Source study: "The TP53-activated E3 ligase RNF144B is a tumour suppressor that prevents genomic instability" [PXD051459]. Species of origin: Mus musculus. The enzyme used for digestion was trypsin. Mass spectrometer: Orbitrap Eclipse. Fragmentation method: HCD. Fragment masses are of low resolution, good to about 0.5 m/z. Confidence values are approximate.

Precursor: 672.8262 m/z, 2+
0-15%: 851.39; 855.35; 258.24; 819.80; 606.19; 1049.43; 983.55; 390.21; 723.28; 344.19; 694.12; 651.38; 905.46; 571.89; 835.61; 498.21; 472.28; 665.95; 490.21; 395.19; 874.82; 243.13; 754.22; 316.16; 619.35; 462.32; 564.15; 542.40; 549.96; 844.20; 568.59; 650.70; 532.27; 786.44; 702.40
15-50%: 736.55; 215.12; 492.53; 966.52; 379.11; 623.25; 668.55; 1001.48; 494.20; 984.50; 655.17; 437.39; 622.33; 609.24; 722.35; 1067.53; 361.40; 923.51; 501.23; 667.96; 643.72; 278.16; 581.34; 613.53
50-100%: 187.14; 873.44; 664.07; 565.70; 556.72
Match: TLEQHLEDTMK (99%)
Modifications: none | Error: -0.9 ppm | Cleavages seen: 9 of 10 | Neutral mass: 1343.638 Da | Peptide ends: one end was not made by the enzyme
Marked peaks: 187.14 is a2, 215.12 is b2, 278.16 is y2, 316.16 is a3, 344.19 is b3, 379.11 is y3, 437.39 is y7++, 472.28 is b4, 494.20 is y4, 501.23 is y8++, 565.70 is y9++, 606.19 is y5-NH3, 609.24 is b5, 622.33 is y10++, 623.25 is y5, 664.07 is p-H2O++, 722.35 is b6, 723.28 is b6 iso1, 851.39 is b7, 855.35 is y7-H2O, 873.44 is y7, 966.52 is b8, 1001.48 is y8, 1049.43 is b9-H2O, 1067.53 is b9